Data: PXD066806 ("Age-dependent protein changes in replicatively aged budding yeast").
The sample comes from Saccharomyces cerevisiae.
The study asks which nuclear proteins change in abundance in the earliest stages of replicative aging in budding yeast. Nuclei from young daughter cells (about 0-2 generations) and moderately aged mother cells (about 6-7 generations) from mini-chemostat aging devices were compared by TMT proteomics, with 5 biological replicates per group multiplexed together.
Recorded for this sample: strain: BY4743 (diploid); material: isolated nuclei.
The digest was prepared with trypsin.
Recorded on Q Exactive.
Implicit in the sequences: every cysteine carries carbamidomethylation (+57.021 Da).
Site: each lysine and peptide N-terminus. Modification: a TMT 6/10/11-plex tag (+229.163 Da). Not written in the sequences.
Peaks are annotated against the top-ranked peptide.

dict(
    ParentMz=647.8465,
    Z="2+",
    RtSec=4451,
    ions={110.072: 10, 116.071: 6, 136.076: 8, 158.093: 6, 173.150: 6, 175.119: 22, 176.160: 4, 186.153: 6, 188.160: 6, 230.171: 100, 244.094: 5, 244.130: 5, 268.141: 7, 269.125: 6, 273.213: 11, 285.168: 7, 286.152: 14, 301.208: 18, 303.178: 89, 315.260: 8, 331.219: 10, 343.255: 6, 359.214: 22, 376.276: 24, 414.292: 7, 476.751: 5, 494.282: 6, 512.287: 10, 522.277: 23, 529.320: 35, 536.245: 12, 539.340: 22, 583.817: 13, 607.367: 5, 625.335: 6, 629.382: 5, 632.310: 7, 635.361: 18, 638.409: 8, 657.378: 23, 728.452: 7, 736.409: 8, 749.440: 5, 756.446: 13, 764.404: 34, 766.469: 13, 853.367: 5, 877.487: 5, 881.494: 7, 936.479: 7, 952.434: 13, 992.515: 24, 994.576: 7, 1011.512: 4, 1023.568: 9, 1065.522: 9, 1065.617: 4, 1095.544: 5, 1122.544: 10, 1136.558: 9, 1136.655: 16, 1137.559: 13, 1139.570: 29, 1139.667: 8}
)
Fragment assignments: 136.076: immonium Y | 158.093: y1-NH3+ | 175.119: y1+ | 230.171: tag ion | 285.168: y2-H2O+ | 286.152: y2-NH3+ | 303.178: y2+ | 331.219: a1+ | 359.214: b1+ | 494.282: a2+ | 522.277: b2+ | 607.367: a3+ | 635.361: b3+ | 736.409: a4+ | 764.404: b4+ | 877.487: b5+ | 936.479: y7+ | 992.515: b6+
Sequence: EYLEIDQR (confidence 0.99)
Modifications: only the fixed ones
Formula: C54[13C]4H92N13[15N]O19
Theoretical neutral mass: 1293.6768 Da
Precursor error: +1.3 ppm
Explained intensity: 47%
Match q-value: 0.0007
Protein match: Sporulation protein RMD8 (RMD8, P43620)
Species: Saccharomyces cerevisiae
Measured neutral mass: 1293.678 Da